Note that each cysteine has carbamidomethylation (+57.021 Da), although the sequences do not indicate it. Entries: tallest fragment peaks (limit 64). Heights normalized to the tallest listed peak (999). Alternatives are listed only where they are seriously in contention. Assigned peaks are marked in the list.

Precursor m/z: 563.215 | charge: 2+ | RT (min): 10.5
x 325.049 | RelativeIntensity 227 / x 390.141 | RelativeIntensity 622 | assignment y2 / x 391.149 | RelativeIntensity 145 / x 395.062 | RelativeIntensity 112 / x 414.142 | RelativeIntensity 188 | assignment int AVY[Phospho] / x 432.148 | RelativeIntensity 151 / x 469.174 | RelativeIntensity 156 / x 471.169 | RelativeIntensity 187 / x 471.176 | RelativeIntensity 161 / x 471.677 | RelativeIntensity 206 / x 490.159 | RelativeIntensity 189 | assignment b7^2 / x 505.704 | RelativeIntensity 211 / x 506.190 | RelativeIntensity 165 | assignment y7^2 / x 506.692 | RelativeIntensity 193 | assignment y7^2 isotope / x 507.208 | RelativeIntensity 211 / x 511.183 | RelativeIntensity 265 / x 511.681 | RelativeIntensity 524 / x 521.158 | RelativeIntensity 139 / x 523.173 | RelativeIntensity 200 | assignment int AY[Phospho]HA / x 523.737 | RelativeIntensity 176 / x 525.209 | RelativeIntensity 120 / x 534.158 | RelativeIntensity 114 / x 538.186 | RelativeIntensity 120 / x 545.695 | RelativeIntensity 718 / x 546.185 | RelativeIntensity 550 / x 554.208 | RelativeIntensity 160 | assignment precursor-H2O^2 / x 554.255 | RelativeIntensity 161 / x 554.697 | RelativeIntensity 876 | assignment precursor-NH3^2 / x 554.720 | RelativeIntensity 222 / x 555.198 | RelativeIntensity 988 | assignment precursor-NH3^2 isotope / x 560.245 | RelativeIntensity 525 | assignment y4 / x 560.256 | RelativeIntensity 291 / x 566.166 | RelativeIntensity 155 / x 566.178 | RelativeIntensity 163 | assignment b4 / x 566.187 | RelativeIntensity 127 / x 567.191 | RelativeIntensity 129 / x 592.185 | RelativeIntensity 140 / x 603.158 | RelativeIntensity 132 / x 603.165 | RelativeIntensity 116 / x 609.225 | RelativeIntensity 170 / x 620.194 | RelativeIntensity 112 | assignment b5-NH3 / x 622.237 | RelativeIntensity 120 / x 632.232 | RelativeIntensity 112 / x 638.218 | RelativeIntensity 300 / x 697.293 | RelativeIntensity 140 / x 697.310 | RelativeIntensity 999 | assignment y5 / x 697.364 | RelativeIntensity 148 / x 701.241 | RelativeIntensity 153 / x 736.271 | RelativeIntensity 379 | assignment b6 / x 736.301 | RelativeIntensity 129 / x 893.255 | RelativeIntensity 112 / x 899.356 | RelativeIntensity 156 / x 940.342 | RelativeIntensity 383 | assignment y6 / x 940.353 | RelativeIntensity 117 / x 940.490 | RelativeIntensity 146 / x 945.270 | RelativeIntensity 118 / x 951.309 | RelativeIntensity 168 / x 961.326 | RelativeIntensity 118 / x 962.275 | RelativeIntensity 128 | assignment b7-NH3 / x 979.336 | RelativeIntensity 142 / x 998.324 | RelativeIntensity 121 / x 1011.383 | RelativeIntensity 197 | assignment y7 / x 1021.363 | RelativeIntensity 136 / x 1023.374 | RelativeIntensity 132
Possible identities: {"NAY[Phospho]HAVY[Phospho]K": "99%"}
Modifications: phosphorylation on Y3 and phosphorylation on Y7 | Elemental formula: C45H66N12O18P2 | Explained intensity: 43% | Cleavages seen: 6 of 7 | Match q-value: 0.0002 | Organism: Homo sapiens | Observed mass: 1124.415 Da

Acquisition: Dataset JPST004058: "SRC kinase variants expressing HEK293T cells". The sample originates from Homo sapiens. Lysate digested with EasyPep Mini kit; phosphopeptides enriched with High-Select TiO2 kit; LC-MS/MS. Conditions of this sample: strain: HEK293T; material: cell lysate; extract: TiO2 phosphopeptide enrichment. Proteolysis was carried out with trypsin.